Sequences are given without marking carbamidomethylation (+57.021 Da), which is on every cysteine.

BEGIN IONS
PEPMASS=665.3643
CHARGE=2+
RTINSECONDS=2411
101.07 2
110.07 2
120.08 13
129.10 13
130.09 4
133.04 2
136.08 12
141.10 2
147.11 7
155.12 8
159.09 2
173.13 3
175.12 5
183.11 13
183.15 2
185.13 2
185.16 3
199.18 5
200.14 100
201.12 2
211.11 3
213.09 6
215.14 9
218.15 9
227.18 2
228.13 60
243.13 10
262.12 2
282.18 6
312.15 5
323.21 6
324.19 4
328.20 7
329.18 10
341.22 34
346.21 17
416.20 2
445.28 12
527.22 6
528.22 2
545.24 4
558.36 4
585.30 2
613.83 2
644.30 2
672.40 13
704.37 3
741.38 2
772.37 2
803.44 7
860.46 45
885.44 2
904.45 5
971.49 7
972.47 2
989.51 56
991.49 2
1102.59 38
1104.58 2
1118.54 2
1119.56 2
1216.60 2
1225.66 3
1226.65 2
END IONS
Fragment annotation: imm Q at 101.07 | y1-H2O at 129.10 | y1-NH3 at 130.09 | y1 at 147.11 | internal-LL-CO at 199.18 | a2 at 200.14 | y2-NH3 at 201.12 | b2-NH3 at 211.11 | internal-LE-CO at 215.14 | y2 at 218.15 | internal-LL at 227.18 | b2 at 228.13 | internal-LE at 243.13 | b3-H2O at 323.21 | b3-NH3 at 324.19 | y3-H2O at 328.20 | y3-NH3 at 329.18 | b3 at 341.22 | y3 at 346.21 | internal-GMNL at 416.20 | y4 at 445.28 | y5 at 558.36 | y6 at 672.40 | b7 at 772.37 | y7 at 803.44 | y8 at 860.46 | b8 at 885.44 | y9-H2O at 971.49 | y9-NH3 at 972.47 | y9 at 989.51 | y10 at 1102.59
Shortlist:
1. NLLEGMNLVQAK (0.99)
Molecular formula: C57H100N16O18S
Theoretical neutral mass: 1328.7122 Da
Error: +1.4 ppm
Cleavages seen: 10 of 11
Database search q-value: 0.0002

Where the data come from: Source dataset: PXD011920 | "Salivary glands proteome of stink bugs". Sample details: material: salivary glands (mature females); extract: soluble protein, trypsin digest. The digest was prepared with trypsin. What were the spectra measured on? Q Exactive Plus.